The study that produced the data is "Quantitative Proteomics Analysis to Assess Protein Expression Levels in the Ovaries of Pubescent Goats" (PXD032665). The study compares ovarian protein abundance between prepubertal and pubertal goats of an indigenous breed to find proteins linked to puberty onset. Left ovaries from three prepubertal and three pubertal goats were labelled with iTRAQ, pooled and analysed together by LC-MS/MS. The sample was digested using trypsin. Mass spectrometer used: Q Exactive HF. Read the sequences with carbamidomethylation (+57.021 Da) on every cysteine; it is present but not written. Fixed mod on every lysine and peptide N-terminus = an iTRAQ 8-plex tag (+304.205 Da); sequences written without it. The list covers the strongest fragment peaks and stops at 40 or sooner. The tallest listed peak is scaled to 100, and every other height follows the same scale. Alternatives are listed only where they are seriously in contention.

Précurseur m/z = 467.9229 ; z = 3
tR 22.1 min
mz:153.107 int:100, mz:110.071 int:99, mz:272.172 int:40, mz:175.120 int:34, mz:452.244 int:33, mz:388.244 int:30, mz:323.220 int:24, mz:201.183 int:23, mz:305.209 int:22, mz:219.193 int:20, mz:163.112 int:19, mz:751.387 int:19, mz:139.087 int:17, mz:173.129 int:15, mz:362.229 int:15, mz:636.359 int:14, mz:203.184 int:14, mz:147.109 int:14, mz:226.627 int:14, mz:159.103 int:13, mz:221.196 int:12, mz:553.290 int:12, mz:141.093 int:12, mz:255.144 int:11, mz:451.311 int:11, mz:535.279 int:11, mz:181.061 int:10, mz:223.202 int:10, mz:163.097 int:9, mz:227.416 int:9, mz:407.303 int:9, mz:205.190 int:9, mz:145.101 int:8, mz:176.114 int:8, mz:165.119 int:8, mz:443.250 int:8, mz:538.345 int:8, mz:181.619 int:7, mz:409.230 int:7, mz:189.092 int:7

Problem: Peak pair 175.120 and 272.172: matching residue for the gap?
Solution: The spacing of 97.052 matches proline (P), whose residue mass is 97.053.

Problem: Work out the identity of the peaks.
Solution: 175.120 y1 +R; 272.172 y2 +P; 409.230 y3 +H; 636.359 y5 +NL; 452.244 b1 +M[Oxidation]; 553.290 b2 +T; 255.144 y2-NH3; 535.279 b2-H2O; 110.071 imm(H)

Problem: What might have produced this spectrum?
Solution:
  M[Oxidation]TVNNLHPR	0.99